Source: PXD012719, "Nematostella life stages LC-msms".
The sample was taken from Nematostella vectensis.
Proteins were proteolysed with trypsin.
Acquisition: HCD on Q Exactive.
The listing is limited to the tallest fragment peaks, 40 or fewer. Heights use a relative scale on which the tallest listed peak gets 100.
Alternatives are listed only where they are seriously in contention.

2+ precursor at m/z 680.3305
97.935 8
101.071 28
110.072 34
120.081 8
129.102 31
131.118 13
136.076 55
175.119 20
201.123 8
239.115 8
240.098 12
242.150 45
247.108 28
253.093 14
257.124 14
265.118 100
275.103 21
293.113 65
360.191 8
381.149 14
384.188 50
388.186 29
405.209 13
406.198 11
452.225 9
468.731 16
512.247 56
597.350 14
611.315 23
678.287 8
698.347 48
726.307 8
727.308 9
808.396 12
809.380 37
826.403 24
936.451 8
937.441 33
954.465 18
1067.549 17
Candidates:
* EYLQQSVGAHDL 99%
Chemical formula: C59H90N16O21 | Calculated mass: 1358.6466 Da | Share of listed intensity explained: 79% | Backbone bonds with an ion: 7 of 11 | Protein's organism: Nematostella vectensis | Precursor neutral mass: 1358.646 Da
Labelled peaks: {"101.071": "Q immonium", "110.072": "H immonium", "136.076": "Y immonium", "242.150": "int. LQ", "253.093": "int. HD", "257.124": "int. QQ", "265.118": "a2", "275.103": "b2-H2O", "293.113": "b2", "381.149": "int. GAHD", "384.188": "y3", "388.186": "b3-H2O", "406.198": "b3", "468.731": "y9-H2O 2+", "512.247": "y5", "611.315": "y6", "698.347": "y7", "808.396": "y8-H2O", "809.380": "y8-NH3", "826.403": "y8", "936.451": "y9-H2O", "937.441": "y9-NH3", "954.465": "y9", "1067.549": "y10"}